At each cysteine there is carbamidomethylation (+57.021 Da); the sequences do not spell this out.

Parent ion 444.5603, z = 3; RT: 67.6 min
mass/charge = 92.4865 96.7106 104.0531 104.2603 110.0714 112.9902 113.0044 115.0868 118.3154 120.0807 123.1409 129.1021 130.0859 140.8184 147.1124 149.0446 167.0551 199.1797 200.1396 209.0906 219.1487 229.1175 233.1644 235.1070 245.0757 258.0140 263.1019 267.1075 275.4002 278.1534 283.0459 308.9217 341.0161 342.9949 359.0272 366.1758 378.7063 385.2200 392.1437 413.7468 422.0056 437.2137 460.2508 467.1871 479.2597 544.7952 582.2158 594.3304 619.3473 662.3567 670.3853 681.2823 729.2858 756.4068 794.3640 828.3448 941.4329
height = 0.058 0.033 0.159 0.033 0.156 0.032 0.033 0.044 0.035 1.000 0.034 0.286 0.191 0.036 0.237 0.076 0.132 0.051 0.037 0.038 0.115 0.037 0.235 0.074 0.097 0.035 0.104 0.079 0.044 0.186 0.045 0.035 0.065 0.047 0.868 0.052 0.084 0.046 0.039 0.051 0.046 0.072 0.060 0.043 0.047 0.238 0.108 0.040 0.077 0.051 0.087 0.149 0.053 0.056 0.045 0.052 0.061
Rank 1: LFDEAHEVIMK - 99%
Molecular formula: C60H94N14O18S
Theoretical neutral mass: 1330.6591 Da
Matched intensity: 47%
Source protein: glutathione transferase (gstt1a, A0A671X715)
Location: 246-256
Taxon: Sparus aurata
Precursor neutral mass: 1330.659 Da
Peak annotations:
104.0531 imm M
110.0714 imm H
120.0807 imm F
129.1021 y1-H2O
130.0859 y1-NH3
147.1124 y1
233.1644 a2
278.1534 y2
366.1758 int HEV
378.7063 y6^2
392.1437 int FDE
437.2137 int AHEV
467.1871 int EAHE
479.2597 int HEVI
619.3473 y5
756.4068 y6
941.4329 b8

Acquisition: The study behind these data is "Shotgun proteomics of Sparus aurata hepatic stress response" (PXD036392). Sample source (organism): Sparus aurata. Recorded for this sample: material: liver; trial: overcrowding; time: 54 days. Digestion enzyme: trypsin. Which instrument? Q Exactive.